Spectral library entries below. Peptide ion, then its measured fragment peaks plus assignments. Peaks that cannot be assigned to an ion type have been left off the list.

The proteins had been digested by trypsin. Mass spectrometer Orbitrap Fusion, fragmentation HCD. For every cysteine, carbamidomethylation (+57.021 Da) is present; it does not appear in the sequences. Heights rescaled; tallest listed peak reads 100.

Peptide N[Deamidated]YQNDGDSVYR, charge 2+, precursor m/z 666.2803
136.075 35 immonium Y
158.091 3 y1-17
169.096 8 int SV-18
175.118 24 y1
187.106 3 int SV
243.107 5 int QN
251.101 100 a2
261.085 4 b2-18
279.096 16 b2
292.127 4 int YQ
321.154 4 y2-17
338.180 21 y2
407.154 5 b3
437.247 5 y3
518.225 5 y9-18^2+
524.280 29 y4
639.305 5 y5
696.327 29 y6
811.352 19 y7
908.370 5 y8-17
925.394 35 y8
1036.426 14 y9-17
1053.451 11 y9
Confidence: very strong